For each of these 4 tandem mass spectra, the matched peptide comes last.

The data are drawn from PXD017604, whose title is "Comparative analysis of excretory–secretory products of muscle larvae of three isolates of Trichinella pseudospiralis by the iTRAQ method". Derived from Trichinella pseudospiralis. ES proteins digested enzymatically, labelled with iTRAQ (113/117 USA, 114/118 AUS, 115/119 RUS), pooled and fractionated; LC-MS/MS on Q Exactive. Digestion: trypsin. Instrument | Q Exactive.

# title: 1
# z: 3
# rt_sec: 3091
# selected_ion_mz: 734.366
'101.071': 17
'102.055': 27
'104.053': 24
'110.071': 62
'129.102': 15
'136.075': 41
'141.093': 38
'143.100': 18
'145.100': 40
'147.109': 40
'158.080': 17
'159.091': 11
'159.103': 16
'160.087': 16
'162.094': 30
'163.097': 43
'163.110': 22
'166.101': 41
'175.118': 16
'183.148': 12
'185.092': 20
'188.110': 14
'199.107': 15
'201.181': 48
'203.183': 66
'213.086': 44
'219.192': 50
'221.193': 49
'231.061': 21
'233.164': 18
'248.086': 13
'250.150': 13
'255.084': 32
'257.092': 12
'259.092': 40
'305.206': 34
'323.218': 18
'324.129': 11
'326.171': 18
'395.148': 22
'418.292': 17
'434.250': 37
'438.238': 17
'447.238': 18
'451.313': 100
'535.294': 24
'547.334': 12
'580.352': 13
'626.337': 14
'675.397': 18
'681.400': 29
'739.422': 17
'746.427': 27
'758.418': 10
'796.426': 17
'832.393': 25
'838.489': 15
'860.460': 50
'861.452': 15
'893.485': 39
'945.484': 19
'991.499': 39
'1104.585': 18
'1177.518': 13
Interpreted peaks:
- y1 +K(itraq8), 451.31
- y2 +E, 580.35
- y3 +T, 681.40
- y4 +D, 796.43
- y5 +P, 893.49
- y5++, 447.24
- b7, 832.39
- b8 +I, 945.48
- y5-H2O++, 438.24
- b10-H2O, 1177.52
- a2, 233.16
- internal HAD, 324.13
- immonium E, 102.06
- immonium H, 110.07
What it could be:
#1 LFTFHADIC(mmts)TLPDTEK(itraq8), probable
Theoretical neutral mass: 2200.0851 Da
Matched intensity: 24%
Protein match: Albumin (ALB, P02769)
Protein's organism: Bos taurus
Order taken from the database: L1-D7, C9-L11

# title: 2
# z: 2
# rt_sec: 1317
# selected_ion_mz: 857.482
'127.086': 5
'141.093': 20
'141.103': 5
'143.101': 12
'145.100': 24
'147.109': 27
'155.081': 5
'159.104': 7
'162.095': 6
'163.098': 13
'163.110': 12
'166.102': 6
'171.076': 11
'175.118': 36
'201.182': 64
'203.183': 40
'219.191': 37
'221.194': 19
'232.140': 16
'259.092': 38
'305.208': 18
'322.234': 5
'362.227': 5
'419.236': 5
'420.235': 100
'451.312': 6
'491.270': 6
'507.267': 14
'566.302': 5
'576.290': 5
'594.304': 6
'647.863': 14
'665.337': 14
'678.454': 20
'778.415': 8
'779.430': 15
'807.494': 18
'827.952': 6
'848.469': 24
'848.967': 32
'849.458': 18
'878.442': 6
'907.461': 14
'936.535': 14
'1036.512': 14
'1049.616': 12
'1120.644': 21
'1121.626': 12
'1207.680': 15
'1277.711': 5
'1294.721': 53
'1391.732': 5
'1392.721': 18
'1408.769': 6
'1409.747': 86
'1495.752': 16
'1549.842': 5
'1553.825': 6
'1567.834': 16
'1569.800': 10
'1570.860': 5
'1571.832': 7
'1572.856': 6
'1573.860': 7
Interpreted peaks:
- y1 +R, 175.12
- y3 +AK(itraq8), 678.45
- y4 +E, 807.49
- y5 +E, 936.54
- y6 +L, 1049.62
- y7 +A, 1120.64
- y8 +S, 1207.68
- y9 +S, 1294.72
- y9++, 647.86
- b1 +(itraq8)-D, 420.24
- b2 +S, 507.27
- b3 +S, 594.30
- b4 +A, 665.34
- b5 +L, 778.42
- b6 +E, 907.46
- b7 +E, 1036.51
- y9-NH3, 1277.71
- b3-H2O, 576.29
- a3, 566.30
- parent-H2O++, 848.47
- parent-NH3++, 848.97
- internal EE, 259.09
- whole tag, 305.21
What it could be:
#1 (itraq8)-DSSALEEAK(itraq8)R, confident
Theoretical neutral mass: 1712.9518 Da
Matched intensity: 45%
Termini: one end was not made by the enzyme
Order taken from the database: A8-K9

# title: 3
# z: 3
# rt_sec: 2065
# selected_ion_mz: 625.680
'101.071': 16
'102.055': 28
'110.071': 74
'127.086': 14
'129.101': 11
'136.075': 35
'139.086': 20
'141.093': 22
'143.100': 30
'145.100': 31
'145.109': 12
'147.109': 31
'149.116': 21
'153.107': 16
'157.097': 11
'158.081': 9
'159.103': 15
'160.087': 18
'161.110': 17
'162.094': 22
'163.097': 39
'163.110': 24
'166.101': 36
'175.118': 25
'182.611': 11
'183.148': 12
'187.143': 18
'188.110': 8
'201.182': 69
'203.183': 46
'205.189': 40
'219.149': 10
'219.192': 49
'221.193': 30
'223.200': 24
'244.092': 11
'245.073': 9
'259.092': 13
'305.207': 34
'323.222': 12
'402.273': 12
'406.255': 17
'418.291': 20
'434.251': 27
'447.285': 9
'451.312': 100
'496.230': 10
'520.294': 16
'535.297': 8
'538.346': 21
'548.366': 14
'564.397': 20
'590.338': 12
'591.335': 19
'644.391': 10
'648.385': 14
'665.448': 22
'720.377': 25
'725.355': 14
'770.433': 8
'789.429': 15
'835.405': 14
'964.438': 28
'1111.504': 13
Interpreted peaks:
- y1 +K(itraq8), 451.31
- y2 +I, 564.40
- y3 +T, 665.45
- b1 +(itraq8)-T, 406.26
- b2 +N, 520.29
- b3 +A, 591.34
- b4 +E, 720.38
- b5 +N(deam), 835.41
- b6 +E, 964.44
- b7 +F, 1111.50
- y5-H2O++, 447.29
- immonium E, 102.06
- whole tag, 305.21
What it could be:
#1 (itraq8)-TNAEN(deam)EFVTIK(itraq8), confident
Theoretical neutral mass: 1874.0247 Da
Matched intensity: 24%
Protein match: Keratin, type II cytoskeletal 1 (KRT1, P04264)
Protein's organism: Homo sapiens
Order taken from the database: none

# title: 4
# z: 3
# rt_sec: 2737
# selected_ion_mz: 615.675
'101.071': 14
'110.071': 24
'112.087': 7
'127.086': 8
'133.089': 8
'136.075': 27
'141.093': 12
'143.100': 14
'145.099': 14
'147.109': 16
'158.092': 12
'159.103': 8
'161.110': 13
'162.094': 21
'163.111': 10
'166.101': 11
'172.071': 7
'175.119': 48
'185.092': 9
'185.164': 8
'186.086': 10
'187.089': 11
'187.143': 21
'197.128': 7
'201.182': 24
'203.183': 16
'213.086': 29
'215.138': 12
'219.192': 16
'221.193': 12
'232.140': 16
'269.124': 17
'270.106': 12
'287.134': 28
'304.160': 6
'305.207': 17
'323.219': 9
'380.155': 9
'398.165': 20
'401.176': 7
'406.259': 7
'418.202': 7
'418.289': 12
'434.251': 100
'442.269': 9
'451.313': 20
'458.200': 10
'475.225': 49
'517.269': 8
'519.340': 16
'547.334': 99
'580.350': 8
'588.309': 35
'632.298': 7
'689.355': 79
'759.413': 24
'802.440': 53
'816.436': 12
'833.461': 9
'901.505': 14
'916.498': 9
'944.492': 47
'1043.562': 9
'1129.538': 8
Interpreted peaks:
- y1 +R, 175.12
- y2 +E, 304.16
- y3 +N, 418.20
- y4 +G, 475.23
- y5 +I, 588.31
- y6 +T, 689.36
- y7 +I, 802.44
- y8 +V, 901.51
- b1 +(itraq8)-E, 434.25
- b2 +L, 547.33
- b4 +PD, 759.41
- b5 +G, 816.44
- b6 +Q, 944.49
- b7 +V, 1043.56
- y1-NH3, 158.09
- y2-NH3, 287.13
- y3-NH3, 401.18
- y4-NH3, 458.20
- a1, 406.26
- a2, 519.34
- a6, 916.50
- internal GN, 172.07
- internal PD-CO, 185.09
- internal GQ, 186.09
- internal IT-CO, 187.14
- internal IT-H2O, 197.13
- internal PD, 213.09
- internal IT, 215.14
- internal PDG, 270.11
- internal PDGQ, 398.17
- immonium Q, 101.07
- immonium R-NH3, 112.09
What it could be:
#1 (itraq8)-ELPDGQVITIGNER, probable
Theoretical neutral mass: 1843.9946 Da
Matched intensity: 66%
Termini: one end was not made by the enzyme
Order taken from the database: P3-D4